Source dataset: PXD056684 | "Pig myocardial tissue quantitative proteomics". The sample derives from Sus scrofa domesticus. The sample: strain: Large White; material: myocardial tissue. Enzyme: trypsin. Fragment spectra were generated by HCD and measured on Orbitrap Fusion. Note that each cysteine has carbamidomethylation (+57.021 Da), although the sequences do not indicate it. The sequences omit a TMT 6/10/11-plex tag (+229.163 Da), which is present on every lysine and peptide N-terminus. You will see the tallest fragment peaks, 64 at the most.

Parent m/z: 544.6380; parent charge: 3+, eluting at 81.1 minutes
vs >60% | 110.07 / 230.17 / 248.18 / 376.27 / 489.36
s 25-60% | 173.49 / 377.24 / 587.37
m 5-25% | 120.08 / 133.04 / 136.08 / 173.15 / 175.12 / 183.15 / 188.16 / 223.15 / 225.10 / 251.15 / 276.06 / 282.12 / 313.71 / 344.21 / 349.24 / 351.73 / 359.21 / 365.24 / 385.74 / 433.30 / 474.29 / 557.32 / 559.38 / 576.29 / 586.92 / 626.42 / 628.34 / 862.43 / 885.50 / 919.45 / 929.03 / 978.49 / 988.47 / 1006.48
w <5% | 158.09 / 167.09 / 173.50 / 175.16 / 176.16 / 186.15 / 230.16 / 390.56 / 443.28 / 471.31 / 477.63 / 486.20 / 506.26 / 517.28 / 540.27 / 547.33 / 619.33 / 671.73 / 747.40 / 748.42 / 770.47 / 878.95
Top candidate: FPLCDGSHIK
Match probability: 99%
PTMs: only the fixed ones; Monoisotopic mass: 1630.8907 Da; Precursor error: +0.9 ppm; Explained intensity: 71%; Measured neutral mass: 1630.892 Da
Explained peaks: imm H = 110.07 | y1 = 376.27 | tag ion = 230.17 | y2 = 489.36 | b1 = 377.24 | b3 = 587.37 | b5 = 862.43 | y3(2+) = 313.71 | b7 = 1006.48 | a1 = 349.24 | y3 = 626.42 | imm F = 120.08 | HI-CO internal = 223.15 | b6 = 919.45 | a7 = 978.49 | imm C(cam) = 133.04 | b7-H2O = 988.47 | CD internal = 276.06 | y5(2+) = 385.74 | b2 = 474.29 | HI internal = 251.15 | GSH internal = 282.12 | y6 = 885.50 | SH internal = 225.10 | y9(2+) = 628.34 | a3 = 559.38 | PLCD internal = 486.20 | y5 = 770.47 | y9-H2O(2+) = 619.33 | b4 = 747.40